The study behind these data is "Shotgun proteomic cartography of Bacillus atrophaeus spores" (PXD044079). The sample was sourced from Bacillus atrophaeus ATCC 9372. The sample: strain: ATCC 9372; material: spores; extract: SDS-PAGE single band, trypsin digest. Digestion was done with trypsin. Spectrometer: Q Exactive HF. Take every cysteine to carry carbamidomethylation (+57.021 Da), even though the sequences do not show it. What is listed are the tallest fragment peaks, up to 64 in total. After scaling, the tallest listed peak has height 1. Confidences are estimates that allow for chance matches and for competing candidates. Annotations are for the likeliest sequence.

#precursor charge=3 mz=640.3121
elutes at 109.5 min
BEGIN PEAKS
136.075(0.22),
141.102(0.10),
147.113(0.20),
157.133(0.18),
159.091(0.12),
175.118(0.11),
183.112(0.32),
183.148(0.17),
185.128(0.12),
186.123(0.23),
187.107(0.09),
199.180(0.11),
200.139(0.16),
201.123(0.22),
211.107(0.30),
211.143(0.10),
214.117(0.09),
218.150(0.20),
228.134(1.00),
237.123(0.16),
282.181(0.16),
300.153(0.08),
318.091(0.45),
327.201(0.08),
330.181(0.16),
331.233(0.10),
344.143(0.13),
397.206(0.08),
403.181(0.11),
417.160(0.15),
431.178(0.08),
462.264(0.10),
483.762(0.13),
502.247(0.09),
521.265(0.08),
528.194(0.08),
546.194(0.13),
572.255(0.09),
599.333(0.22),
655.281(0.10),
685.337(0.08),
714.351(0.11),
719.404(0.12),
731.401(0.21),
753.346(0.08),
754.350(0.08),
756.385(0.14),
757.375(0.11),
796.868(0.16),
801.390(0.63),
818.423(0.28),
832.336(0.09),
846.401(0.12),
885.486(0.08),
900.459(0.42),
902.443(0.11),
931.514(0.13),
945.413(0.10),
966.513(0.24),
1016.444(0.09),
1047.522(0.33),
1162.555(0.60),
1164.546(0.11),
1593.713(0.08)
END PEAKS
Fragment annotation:
147.113,y1 +K
218.150,y2 +A
331.233,y3 +L
599.333,y5 +HM
714.351,y6 +D
801.390,y7 +S
900.459,y8 +V
1047.522,y9 +F
1162.555,y10 +D
753.346,y13^2 +DDI
796.868,y14^2 +S
846.401,y15^2 +V
228.134,b2 +LN
327.201,b3 +V
757.375,b7
201.123,y2-NH3
211.107,b2-NH3
397.206,b4-NH3
200.139,a2
157.133,internal LA-CO
185.128,internal LA
186.123,internal NV-CO
187.107,internal VS
214.117,internal NV
318.091,internal SDD
344.143,internal DDI
417.160,internal VSDD
431.178,internal SDDI
Peptide matches:
- LNVSDDIDFVSDHMLAK - 0.99
Modified residues: none
Chemical formula: C83H131N21O29S
Theoretical neutral mass: 1917.9142 Da
Precursor mass error: +0.1 ppm
Species: Bacillus atrophaeus
Stretches of unproven order: L1-N2, D5-I7, H13-M14